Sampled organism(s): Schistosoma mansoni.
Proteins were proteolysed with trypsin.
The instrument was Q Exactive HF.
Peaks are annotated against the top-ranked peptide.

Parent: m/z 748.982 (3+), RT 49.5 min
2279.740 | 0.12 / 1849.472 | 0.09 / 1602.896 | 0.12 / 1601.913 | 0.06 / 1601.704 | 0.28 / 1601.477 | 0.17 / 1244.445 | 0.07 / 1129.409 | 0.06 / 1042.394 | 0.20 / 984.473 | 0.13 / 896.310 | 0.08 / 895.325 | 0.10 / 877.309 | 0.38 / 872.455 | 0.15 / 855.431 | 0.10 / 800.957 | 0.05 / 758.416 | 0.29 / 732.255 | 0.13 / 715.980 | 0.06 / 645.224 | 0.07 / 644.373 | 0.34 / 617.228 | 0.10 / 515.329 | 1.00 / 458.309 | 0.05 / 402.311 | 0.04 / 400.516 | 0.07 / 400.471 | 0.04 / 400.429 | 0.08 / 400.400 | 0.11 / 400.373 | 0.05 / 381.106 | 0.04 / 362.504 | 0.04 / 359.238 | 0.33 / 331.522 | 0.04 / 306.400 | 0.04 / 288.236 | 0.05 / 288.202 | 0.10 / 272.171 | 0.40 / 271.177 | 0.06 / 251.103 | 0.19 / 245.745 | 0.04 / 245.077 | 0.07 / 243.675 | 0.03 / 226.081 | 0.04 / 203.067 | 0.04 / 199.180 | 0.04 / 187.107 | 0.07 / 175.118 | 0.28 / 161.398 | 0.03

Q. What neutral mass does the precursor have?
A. By the relation M = (m/z − 1.00728) × 3, M is 2243.924 Da.

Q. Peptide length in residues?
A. Its length is 19 residues.

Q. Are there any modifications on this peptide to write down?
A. No, there is none to report.

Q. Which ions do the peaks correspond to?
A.
- 175.118: y1 +R
- 288.202: y2 +L
- 359.238: y3 +A
- 458.309: y4 +V
- 515.329: y5 +G
- 644.373: y6 +E
- 758.416: y7 +N
- 872.455: y8 +N
- 645.224: b5
- 732.255: b6 +S
- 895.325: b7 +Y
- 1042.394: b8 +F
- 1129.409: b9 +S
- 1244.445: b10 +D
- 271.177: y2-NH3
- 855.431: y8-NH3
- 984.473: y9-NH3
- 877.309: b7-H2O
- 251.103: a2
- 617.228: a5
- 203.067: int. SD
- 245.077: int. DE

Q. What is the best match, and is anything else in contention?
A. DYNDHSYFSDENNEGVALR, probability 99%

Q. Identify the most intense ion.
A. m/z 515.329 is assigned as y5, that is, the last 5 residues (GVALR), charge 1+.